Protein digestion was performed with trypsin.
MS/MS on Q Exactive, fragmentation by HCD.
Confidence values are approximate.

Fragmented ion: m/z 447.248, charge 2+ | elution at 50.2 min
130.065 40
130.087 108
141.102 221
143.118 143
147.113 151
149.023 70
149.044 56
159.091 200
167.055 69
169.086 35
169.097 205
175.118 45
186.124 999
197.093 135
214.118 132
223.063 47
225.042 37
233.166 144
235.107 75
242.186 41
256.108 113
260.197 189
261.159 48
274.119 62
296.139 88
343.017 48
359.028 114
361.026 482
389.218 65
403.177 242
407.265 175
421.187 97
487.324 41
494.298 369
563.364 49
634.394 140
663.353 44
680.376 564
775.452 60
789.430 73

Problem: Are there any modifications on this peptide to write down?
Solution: Nope.

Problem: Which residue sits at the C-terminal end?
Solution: Lysine, i.e. K.

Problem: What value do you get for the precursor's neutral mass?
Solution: The neutral mass is 892.481 Da, from (m/z − 1.00728) × 2.

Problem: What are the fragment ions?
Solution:
186.124 a2
680.376 y5
494.298 y4
403.177 WSF-H2O internal
159.091 immonium W
260.197 y2
407.265 y3
147.113 y1
233.166 FL-CO internal
197.093 b2-NH3
214.118 b2
256.108 WS-H2O internal
130.087 y1-NH3
421.187 WSF internal
235.107 SF internal
274.119 WS internal
261.159 FL internal
663.353 y5-NH3
242.186 y2-H2O

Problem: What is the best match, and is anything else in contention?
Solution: NVWSFLK
Match confidence: confident